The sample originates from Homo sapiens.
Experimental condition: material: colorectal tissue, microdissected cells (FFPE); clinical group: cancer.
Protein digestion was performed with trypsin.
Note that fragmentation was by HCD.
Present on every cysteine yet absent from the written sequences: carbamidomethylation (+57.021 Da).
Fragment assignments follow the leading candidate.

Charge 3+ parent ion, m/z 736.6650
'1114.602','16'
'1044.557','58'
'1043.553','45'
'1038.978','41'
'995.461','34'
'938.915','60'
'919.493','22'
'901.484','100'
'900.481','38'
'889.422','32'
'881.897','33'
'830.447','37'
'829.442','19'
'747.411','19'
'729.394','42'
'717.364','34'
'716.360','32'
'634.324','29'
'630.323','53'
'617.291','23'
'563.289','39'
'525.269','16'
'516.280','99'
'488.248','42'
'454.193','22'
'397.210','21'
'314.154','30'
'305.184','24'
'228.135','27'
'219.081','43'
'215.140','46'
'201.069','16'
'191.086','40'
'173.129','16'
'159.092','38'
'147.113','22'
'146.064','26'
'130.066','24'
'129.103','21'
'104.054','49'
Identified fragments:
y1+	147.113
y3+	305.184
y5+	516.280
y6+	630.323
y7+	729.394
y8+	889.422
y15++	881.897
y16++	938.915
y17++	995.461
y18++	1038.978
b2+	219.081
y1-H2O+	129.103
b2-H2O+	201.069
b3-H2O+	314.154
a2+	191.086
internal-LN	228.135
immonium M	104.054
immonium W	159.092
Candidates, best first:
1) MSLNGQRGECWCVNPNTGK (99%)
PTMs: only the fixed ones; Formula: C89H142N30O30S3; Calculated monoisotopic mass: 2206.9670 Da; Mass error: +2.8 ppm; Share of listed intensity explained: 49%; Observed mass: 2206.973 Da